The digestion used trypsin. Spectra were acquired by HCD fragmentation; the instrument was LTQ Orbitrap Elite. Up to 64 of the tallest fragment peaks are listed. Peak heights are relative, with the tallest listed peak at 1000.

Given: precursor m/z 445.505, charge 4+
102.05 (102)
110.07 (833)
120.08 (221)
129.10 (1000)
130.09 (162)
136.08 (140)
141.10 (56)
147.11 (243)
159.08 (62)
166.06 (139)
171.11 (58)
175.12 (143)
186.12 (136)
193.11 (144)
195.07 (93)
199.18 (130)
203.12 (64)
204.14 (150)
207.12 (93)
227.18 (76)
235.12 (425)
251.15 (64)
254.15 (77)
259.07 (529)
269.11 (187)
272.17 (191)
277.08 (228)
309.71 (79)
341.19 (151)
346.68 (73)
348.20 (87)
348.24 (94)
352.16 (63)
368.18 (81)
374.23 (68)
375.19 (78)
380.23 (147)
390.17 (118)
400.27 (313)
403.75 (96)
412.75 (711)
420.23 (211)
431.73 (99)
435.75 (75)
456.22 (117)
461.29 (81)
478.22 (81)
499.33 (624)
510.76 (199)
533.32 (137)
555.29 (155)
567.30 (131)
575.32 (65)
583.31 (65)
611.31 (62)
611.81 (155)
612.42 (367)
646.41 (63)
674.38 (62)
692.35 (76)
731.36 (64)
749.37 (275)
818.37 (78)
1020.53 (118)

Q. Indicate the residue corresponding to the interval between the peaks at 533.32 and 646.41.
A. Peak-to-peak difference 113.09; matches leucine or isoleucine (L/I), residue mass 113.08.

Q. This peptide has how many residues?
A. It contains 17 residues.

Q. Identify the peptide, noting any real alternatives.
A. GKPHLIIGTIGHVDHGK
Estimated confidence: very high
Alternatives: none close

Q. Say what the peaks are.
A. {"147.11": "y1", "204.14": "y2", "341.19": "y3", "456.22": "y4", "555.29": "y5", "692.35": "y6", "346.68": "y6++", "749.37": "y7", "375.19": "y7++", "431.73": "y8++", "1020.53": "y10", "510.76": "y10++", "567.30": "y11++", "186.12": "b2", "420.23": "b4", "533.32": "b5", "646.41": "b6", "129.10": "y1-H2O", "130.09": "y1-NH3", "731.36": "y7-H2O", "348.20": "PHL internal", "352.16": "HVD internal", "461.29": "PHLI internal", "110.07": "Imm-H"}